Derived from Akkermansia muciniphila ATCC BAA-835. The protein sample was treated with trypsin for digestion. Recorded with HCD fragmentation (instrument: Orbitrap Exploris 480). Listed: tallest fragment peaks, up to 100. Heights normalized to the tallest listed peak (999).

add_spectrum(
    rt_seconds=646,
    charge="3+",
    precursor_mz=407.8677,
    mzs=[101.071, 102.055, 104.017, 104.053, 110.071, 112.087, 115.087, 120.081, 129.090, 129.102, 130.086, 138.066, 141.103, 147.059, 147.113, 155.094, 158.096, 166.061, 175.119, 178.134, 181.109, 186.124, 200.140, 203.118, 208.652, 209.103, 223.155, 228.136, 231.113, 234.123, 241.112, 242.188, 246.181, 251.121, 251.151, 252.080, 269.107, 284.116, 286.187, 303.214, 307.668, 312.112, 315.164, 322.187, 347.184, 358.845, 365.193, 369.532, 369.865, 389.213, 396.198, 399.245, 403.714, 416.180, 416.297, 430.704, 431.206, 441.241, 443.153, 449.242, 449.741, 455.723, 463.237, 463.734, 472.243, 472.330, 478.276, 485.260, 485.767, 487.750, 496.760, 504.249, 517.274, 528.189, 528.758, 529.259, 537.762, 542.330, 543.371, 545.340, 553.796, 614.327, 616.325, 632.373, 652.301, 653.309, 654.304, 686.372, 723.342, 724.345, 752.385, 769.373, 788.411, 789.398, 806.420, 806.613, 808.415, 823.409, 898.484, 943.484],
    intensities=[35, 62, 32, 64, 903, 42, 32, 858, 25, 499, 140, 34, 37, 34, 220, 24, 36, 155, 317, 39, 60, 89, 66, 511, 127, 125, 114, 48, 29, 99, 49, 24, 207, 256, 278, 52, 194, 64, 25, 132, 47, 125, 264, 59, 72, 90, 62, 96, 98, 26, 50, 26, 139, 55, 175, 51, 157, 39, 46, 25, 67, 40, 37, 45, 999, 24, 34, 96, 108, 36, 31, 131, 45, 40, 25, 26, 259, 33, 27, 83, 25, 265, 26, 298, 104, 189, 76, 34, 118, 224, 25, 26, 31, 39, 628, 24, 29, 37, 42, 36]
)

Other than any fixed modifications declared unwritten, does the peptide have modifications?
Yes, the peptide has propionamide on C4.

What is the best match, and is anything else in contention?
{"FMHC[+71.0371]SELKR": "90%"}

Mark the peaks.
ion	m/z
immonium E	102.055
immonium M	104.053
immonium H	110.071
immonium R-NH3	112.087
immonium F	120.081
y1	175.119
y3-NH3 2+	200.140
y3 2+	208.652
MH-CO internal	241.112
LK internal	242.188
a2	251.121
MH internal	269.107
HC[+71.0371]-CO internal	284.116
y2-NH3	286.187
y2	303.214
HC[+71.0371] internal	312.112
y7 3+	315.164
y8 3+	358.845
y6 2+	403.714
b3	416.180
y3	416.297
MHC[+71.0371] internal	443.153
y7-H2O 2+	463.237
y7-NH3 2+	463.734
y7 2+	472.243
HC[+71.0371]SE internal	528.189
y8-H2O 2+	528.758
y8-H2O 2+ 13C	529.259
y8 2+	537.762
y4	545.340
y5	632.373
y6-H2O	788.411
y6-NH3	789.398
y6	806.420
y7	943.484